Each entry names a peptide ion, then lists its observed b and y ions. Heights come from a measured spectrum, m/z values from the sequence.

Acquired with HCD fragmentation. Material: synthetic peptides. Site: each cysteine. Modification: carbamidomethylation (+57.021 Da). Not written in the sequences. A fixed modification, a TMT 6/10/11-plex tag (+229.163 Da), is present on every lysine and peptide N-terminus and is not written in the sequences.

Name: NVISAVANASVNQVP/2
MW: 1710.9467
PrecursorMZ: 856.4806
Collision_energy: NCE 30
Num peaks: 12
116.071 50 y1
215.139 25 y2
443.282 25 b2
556.366 37 b3
714.435 37 b5
813.503 100 b6
884.540 62 b7
998.583 37 b8
1069.620 50 b9
1156.652 75 b10
1255.721 12 b11
1497.822 37 b13

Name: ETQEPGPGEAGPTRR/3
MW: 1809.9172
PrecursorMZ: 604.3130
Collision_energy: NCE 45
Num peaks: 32
166.114 2 y2²⁺
175.119 74 y1
216.638 2 y3²⁺
265.164 6 y4²⁺
293.675 11 y5²⁺
329.193 26 y6²⁺
331.220 27 y2
359.213 52 b1
393.714 3 y7²⁺
422.225 3 y8²⁺
432.268 16 y3
460.260 63 b2
470.752 23 y9²⁺
499.262 13 y10²⁺
529.320 4 y4
547.789 34 y11²⁺
586.342 8 y5
588.319 100 b3
612.310 5 y12²⁺
657.379 10 y6
717.362 94 b4
726.863 4 y14²⁺
786.422 3 y7
814.414 13 b5
818.910 2 b14²⁺
843.443 12 y8
871.436 25 b6
940.496 6 y9
997.517 6 y10
1025.510 2 b8
1094.570 6 y11
1154.553 1 b9

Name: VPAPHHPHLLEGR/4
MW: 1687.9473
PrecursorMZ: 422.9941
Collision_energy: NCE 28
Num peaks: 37
175.119 5 y1
232.140 30 y2
237.637 3 y4²⁺
294.179 6 y5²⁺
320.179 2 y8³⁺
329.239 100 b1
361.183 57 y3
362.709 18 y6²⁺
365.865 3 y9³⁺
366.224 15 b5²⁺
368.208 30 b8³⁺
398.216 27 y10³⁺
405.903 12 b9³⁺
411.235 42 y7²⁺
426.291 5 b2
434.753 35 b6²⁺
443.598 3 b10³⁺
454.246 3 y12³⁺
474.267 90 y4
479.764 24 y8²⁺
483.280 7 b7²⁺
486.612 2 b11³⁺
497.328 83 b3
505.619 1 b12³⁺
548.294 16 y9²⁺
551.809 74 b8²⁺
587.351 42 y5
594.381 6 b4
596.820 20 y10²⁺
608.351 6 b9²⁺
632.339 2 y11²⁺
680.865 1 y12²⁺
724.410 10 y6
731.440 23 b5
821.463 29 y7
868.499 6 b6
958.522 4 y8

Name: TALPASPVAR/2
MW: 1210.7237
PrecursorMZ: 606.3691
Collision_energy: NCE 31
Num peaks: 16
175.119 40 y1
246.156 4 y2
331.218 27 b1
402.255 53 b2
442.277 9 y4
515.339 87 b3
529.309 5 y5
600.346 4 y6
612.392 2 b4
683.429 17 b5
697.399 100 y7
770.461 47 b6
810.483 22 y8
881.520 36 y9
966.582 13 b8
1037.619 14 b9

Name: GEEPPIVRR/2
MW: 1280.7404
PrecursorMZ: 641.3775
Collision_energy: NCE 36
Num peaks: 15
175.119 100 y1
287.192 6 b1
369.243 3 y6²⁺
416.234 24 b2
545.277 73 b3
554.322 16 b8²⁺
640.425 2 y5
642.330 16 b4
737.478 43 y6
739.382 2 b5
852.466 29 b6
866.521 5 y7
951.535 23 b7
995.563 2 y8
1107.636 46 b8

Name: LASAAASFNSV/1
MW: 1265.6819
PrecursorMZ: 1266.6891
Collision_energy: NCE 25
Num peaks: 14
343.254 19 b1
414.291 27 b2
501.323 23 b3
572.361 50 b4
624.299 9 y6
643.398 100 b5
695.336 7 y7
714.435 92 b6
801.467 65 b7
853.405 7 y9
924.442 8 y10
948.535 56 b8
1062.578 50 b9
1149.610 38 b10